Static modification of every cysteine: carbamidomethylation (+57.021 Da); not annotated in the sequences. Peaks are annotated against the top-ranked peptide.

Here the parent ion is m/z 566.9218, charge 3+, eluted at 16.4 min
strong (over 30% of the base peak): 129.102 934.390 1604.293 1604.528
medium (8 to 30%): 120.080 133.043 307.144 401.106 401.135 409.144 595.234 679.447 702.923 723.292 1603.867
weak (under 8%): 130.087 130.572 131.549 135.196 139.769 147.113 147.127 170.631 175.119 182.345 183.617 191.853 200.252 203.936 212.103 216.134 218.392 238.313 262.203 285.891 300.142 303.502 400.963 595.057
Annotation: 129.102 = y(1)-H2O, 934.390 = y(7), 120.080 = F immonium, 723.292 = y(5), 307.144 = y(2), 133.043 = C(cam) immonium, 595.234 = y(4), 147.113 = y(1), 130.087 = y(1)-NH3
Best match: KGGFCSKPNQCQCK, fairly high, 90%
PTMs: only the fixed ones
Calculated mass: 1697.7436 Da
Bond coverage: 5 of 13
Source protein: Putative macroglobulin/complement (A0A3Q0KJ08)
Residues: 720-733
Taxon: Schistosoma mansoni

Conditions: Source organism: Schistosoma mansoni. Sample conditions: material: esophageal fragment; time: adult, 45 days after mouse infection. Protease: trypsin.